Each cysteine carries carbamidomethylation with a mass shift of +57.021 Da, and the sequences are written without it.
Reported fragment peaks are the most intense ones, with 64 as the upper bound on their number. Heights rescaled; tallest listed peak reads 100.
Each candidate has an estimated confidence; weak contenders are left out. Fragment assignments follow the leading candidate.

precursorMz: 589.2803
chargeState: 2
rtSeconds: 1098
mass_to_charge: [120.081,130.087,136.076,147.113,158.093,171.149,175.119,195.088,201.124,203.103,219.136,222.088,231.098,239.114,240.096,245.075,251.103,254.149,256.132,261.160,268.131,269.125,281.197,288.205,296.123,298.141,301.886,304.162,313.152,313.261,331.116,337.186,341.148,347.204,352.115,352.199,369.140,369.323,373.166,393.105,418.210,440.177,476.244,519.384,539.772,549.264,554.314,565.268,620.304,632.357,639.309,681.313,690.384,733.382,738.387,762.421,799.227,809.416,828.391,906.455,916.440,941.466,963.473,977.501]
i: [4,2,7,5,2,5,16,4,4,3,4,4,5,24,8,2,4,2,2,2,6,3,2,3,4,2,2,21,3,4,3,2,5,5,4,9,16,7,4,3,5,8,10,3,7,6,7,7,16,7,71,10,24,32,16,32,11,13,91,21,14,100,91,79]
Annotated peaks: 175.119: y1, 347.204: y3, 476.244: y4, 639.309: y5, 809.416: y7, 240.096: b2, 369.140: b3, 440.177: b4, 158.093: y1-NH3, 222.088: b2-H2O, 352.115: b3-NH3, 341.148: a3, 136.076: imm(Y)
Best hit: [Gln->pyro-Glu]-QQEAVYEATR 0.99
Molecular formula: C50H76N14O19
Calculated mass: 1176.5411 Da
Precursor error: +4.2 ppm
Backbone bonds with an ion: 7 of 9
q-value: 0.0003
From protein: Suppressor of forked domain-containing protein (CHLRE_16g670300v5, A0A2K3CUA0)
Protein's organism: Chlamydomonas reinhardtii
Observed mass: 1176.546 Da
Stretches of unproven order: Q1-Q2, A8-T9

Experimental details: Sample origin: Chlamydomonas reinhardtii. Experimental condition: material: cells, membrane-enriched pellet; treatment: UV-B; time: 16 h; medium: High Salt Medium. Protease used: trypsin. Acquired on Q Exactive HF.